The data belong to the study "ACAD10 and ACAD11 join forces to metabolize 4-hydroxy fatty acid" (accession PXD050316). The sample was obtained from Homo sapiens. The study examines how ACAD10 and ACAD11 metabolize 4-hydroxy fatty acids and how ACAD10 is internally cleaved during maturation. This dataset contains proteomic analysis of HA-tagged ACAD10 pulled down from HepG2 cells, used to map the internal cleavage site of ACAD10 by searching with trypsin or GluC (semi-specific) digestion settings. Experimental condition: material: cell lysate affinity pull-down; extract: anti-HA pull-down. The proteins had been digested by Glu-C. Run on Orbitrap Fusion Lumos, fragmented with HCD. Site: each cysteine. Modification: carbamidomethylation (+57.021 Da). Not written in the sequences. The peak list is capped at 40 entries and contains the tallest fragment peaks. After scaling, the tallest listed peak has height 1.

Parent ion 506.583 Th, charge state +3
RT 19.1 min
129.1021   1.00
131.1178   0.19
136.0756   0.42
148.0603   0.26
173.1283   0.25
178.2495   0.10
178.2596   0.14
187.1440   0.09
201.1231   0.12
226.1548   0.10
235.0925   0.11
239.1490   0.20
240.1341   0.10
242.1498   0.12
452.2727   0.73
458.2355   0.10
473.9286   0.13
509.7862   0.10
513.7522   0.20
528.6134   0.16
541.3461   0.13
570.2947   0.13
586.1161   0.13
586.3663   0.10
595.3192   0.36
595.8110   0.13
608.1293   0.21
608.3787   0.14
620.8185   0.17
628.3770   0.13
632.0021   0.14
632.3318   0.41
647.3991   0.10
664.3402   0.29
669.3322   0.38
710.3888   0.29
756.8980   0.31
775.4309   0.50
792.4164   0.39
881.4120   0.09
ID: GGYTINDKPNPRGE - highly likely
Molecular formula: C64H100N20O23
Calculated monoisotopic mass: 1516.7270 Da
Explained intensity: 18%
Cleavages seen: 6 of 13
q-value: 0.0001
Measured neutral mass: 1516.727 Da
Labelled peaks: y1 148.0603 | y4 458.2355 | y6 669.3322 | y9²⁺ 513.7522 | y10²⁺ 570.2947 | y11²⁺ 620.8185 | immonium Y 136.0756